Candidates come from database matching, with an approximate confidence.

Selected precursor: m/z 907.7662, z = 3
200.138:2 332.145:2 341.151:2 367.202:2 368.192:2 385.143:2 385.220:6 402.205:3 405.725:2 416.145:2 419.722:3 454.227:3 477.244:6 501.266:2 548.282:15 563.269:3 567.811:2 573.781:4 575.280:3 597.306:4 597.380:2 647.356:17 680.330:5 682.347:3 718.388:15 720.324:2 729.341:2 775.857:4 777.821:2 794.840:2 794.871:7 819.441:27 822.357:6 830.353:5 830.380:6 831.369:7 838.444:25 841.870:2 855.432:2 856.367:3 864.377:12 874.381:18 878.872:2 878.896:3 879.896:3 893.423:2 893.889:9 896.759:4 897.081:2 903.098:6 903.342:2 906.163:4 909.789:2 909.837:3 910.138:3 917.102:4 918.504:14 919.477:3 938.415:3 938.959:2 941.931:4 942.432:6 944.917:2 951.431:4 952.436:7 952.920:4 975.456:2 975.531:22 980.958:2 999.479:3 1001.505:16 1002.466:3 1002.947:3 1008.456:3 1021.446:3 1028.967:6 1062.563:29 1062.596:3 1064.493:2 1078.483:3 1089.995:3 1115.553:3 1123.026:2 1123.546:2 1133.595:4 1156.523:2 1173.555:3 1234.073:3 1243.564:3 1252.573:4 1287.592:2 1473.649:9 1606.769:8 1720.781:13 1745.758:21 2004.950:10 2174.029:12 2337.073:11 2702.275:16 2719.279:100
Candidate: KQQPDQIYN(+0.98)GANDDASGVTAVAQMAK
ID confidence: 85%
Other possibilities: KQQPDQIYNGAN(+0.98)DDASGVTAVAQMAK (5%)
Elemental formula: C113H181N33O43S
Precursor mass error: +2.1 ppm
Share of listed intensity explained: 46%
From protein: Peptidase family M28 (SAMN05444388_103440, A0A1M5LFZ9)
Position in protein: 134-159
Protein's organism: Flavobacterium johnsoniae
Observed mass: 2720.277 Da
Peak annotations (top candidate): 1062.563: y11 | 819.441: y8 | 838.444: b7 | 975.531: y10 | 647.356: y6 | 1001.505: b8 | 548.282: y5 | 718.388: y7 | 918.504: y9 | 1720.781: y18 | 2174.029: b21 | 2337.073: y23 | 893.889: b17-NH3 2+ | 1473.649: b13 | 794.871: y17-NH3 2+ | 385.220: b3 | 1028.967: b20-H2O 2+ | 942.432: y19 2+ | 477.244: y4 | 830.353: b15 2+ | 1252.573: b24 2+ | 1133.595: y12 | 597.306: b5 | 1078.483: b21-H2O 2+ | 454.227: int PDQI | 1173.555: b10 | 1243.564: b24-H2O 2+ | 419.722: b7 2+ | 1002.466: b19 2+ | 367.202: b3-H2O | 794.840: b14 2+ | 1123.026: b22 2+ | 1156.523: b10-NH3 | 416.145: int ANDD | 200.138: y2-H2O | 368.192: b3-NH3

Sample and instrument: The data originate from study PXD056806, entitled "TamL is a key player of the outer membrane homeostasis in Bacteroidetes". The sample is from Flavobacterium johnsoniae. The sample: medium: CYE medium. The peptides result from digestion with trypsin. Acquisition was done on timsTOF Pro.